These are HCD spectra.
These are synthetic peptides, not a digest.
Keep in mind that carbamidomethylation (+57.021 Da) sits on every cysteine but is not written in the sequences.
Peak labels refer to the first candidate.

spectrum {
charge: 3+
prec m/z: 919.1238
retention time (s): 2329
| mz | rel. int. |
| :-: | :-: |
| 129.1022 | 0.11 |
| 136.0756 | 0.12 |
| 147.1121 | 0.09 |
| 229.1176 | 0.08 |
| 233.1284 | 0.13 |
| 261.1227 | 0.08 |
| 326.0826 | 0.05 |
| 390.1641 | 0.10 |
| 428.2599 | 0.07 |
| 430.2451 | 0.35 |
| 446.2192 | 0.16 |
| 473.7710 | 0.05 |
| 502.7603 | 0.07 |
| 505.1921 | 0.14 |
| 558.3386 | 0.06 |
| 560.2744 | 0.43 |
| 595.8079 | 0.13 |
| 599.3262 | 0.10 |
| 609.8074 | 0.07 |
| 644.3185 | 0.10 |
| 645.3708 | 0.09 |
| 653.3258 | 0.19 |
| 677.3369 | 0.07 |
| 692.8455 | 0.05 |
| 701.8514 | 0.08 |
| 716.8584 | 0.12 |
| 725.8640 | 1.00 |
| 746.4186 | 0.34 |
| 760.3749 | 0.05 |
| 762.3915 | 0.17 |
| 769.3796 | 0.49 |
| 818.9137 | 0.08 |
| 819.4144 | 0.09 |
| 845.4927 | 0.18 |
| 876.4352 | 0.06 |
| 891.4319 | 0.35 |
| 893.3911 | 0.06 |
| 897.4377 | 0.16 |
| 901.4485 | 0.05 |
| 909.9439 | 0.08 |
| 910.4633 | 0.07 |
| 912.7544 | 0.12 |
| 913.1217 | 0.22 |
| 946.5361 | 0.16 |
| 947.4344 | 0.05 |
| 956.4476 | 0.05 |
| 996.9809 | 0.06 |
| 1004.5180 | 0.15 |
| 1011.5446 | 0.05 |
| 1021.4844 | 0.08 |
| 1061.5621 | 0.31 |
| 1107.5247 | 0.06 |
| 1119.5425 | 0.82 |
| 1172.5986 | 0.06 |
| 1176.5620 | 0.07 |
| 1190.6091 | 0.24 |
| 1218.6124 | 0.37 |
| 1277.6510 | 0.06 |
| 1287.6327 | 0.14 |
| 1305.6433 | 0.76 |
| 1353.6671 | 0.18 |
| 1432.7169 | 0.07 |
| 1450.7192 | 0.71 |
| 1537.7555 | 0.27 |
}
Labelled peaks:
129.10 y_1-H2O
136.08 immonium Y
147.11 y_1
229.12 internal-LD
233.13 internal-PY-CO
261.12 internal-PY
390.16 internal-PYE
428.26 b_4
430.25 y_3
446.22 b_8^2+
473.77 y_8^2+
502.76 b_9^2+
505.19 internal-PYED
558.34 y_4
560.27 b_10^2+
595.81 y_10^2+
599.33 b_6
609.81 b_11^2+
644.32 b_12-H2O^2+
645.37 y_5
653.33 b_12^2+
677.34 y_11^2+
692.85 b_13-H2O^2+
701.85 b_13^2+
716.86 y_12-H2O^2+
725.86 y_12^2+
746.42 y_6
760.37 y_13-H2O^2+
762.39 b_7
769.38 y_13^2+
818.91 y_14^2+
819.41 y_14^2+ isotope
845.49 y_7
876.44 y_15^2+
891.43 b_8
913.12 precursor-H2O^3+
946.54 y_8
947.43 b_17-NH3^2+
1004.52 b_9
1061.56 y_9
1119.54 b_10
1172.60 y_10-H2O
1190.61 y_10
1218.61 b_11
1277.65 a_12
1287.63 b_12-H2O
1305.64 b_12
1353.67 y_11
1432.72 y_12-H2O
1450.72 y_12
1537.76 y_13
Candidate: ARSLGNYELDVSPYEDTVTSKPWK
Estimated probability: 0.99
Other candidates: n/a
Calculated mass: 2754.3501 Da
Precursor error: -0.2 ppm
Share of listed intensity explained: 92%
Backbone bonds with an ion: 18 of 23